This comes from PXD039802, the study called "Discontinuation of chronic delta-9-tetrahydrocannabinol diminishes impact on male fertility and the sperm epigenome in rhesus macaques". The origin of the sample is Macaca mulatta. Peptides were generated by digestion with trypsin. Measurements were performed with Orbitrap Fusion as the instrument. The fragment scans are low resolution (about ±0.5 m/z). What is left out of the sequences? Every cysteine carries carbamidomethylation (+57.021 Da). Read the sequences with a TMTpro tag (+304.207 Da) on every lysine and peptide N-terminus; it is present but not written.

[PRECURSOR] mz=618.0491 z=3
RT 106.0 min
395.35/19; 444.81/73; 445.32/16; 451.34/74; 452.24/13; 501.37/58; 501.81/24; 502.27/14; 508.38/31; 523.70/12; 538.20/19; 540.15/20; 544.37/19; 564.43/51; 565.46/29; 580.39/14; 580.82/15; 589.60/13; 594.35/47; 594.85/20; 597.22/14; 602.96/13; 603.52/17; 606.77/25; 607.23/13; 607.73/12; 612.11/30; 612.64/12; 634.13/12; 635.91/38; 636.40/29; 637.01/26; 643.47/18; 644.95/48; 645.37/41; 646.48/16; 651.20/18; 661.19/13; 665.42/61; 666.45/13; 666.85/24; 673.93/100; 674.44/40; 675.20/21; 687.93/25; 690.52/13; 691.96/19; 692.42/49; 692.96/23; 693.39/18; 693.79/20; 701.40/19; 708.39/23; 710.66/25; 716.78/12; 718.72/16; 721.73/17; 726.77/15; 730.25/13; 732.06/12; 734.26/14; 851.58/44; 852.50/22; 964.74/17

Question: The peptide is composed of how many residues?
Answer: 10 amino acid residues.

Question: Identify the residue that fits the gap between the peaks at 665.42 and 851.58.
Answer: Between the peaks lies a gap of 186.16, matching tryptophan (W), for which the residue mass is 186.08.

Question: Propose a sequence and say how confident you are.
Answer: FISHVIWTLK
Assignment confidence: very strong, 99%
Next best: none found

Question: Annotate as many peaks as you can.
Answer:
| m/z | ion |
|---|---|
| 451.34 | y(1) |
| 444.81 | b(5)++ |
| 665.42 | y(3) |
| 501.37 | b(6)++ |
| 564.43 | y(2) |
| 594.35 | b(7)++ |
| 851.58 | y(4) |
| 645.37 | b(8)++ |
| 852.50 | y(4) M+1 |
| 701.40 | b(9)++ or y(9)++ |
| 666.45 | y(3) M+1 |